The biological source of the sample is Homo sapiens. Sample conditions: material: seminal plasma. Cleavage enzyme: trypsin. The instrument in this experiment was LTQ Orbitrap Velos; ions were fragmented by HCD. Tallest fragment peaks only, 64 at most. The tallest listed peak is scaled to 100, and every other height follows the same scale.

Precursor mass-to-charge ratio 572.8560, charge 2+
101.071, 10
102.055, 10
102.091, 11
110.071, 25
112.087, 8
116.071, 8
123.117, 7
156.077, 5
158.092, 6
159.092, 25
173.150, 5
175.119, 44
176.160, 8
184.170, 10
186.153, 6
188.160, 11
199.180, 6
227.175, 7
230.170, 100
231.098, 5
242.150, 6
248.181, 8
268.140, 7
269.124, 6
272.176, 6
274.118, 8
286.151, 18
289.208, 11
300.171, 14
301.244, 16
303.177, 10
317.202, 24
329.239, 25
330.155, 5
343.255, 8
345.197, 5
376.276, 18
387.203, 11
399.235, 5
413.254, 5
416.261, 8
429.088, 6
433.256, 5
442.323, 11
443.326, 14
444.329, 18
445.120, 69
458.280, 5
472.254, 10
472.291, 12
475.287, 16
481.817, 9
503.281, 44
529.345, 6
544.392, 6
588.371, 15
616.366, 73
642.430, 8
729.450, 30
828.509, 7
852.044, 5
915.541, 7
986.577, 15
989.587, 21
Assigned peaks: [(230.170, "cleaved tag"), (616.366, "b3"), (503.281, "b2"), (175.119, "y1"), (729.450, "b4"), (159.092, "immonium W"), (317.202, "b1"), (286.151, "y2-NH3"), (475.287, "a2"), (588.371, "a3"), (289.208, "a1"), (101.071, "immonium Q"), (303.177, "y2"), (416.261, "y3"), (112.087, "immonium R-NH3"), (642.430, "y5"), (828.509, "y6"), (158.092, "y1-NH3"), (529.345, "y4"), (413.254, "WLI internal"), (399.235, "y3-NH3")]
Call: [TMT6plex]-SWLIIQR (prob. 99%)
Modified residues: a TMT 6/10/11-plex tag on the N-terminus
Precursor error: +0.6 ppm
Intensity explained: 50%
Backbone bonds with an ion: 6 of 6
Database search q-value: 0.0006